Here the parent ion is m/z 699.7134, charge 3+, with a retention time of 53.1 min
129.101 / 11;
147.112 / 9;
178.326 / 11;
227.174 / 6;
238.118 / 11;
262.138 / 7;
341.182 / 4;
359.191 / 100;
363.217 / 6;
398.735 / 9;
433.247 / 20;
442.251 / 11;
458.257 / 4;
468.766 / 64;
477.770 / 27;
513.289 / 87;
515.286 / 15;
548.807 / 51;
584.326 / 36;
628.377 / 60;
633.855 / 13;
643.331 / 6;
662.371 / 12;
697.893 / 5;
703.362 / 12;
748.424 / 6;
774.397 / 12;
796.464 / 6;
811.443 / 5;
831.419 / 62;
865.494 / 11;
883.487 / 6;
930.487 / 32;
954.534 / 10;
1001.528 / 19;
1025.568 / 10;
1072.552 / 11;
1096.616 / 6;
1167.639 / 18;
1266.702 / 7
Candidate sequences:
1. RASTVLPASAAAAVGATSGVPDK 0.99
Modified residues: none | Calculated mass: 2096.1226 Da | Mass error: -2.0 ppm | Intensity explained: 95% | Bonds covered: 16 of 22 | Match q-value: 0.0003 | Neutral mass: 2096.118 Da
Peak labels:
- 359.19: y3
- 513.29: b11^2
- 468.77: b10-H2O^2
- 831.42: y9
- 628.38: b6
- 548.81: b12^2
- 584.33: b13^2
- 930.49: y10
- 477.77: b10^2
- 433.25: b9-H2O^2
- 1001.53: y11
- 1167.64: b13
- 515.29: b5
- 633.86: b14^2
- 774.40: y8
- 662.37: b15^2
- 703.36: y7
- 1072.55: y12
- 442.25: b9^2
- 129.10: y1-H2O
- 865.49: b9-H2O
- 954.53: b10
- 1025.57: b11
- 398.74: b8^2
- 147.11: y1
- 1266.70: b14
- 262.14: y2
- 363.22: b7^2
- 1096.62: b12
- 796.46: b8
- 883.49: b9
- 697.89: b16^2
- 811.44: b19-H2O^2
- 458.26: y4
- 341.18: y3-H2O

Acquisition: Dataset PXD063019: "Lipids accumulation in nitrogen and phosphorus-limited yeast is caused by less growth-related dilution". Organisms in this study: Yarrowia lipolytica and Rhodotorula toruloides. Recorded for this sample: strain: IFO0880; material: cells; method: label-free data-dependent acquisition, Orbitrap Fusion Lumos. enzyme=trypsin. Fragmentation = HCD.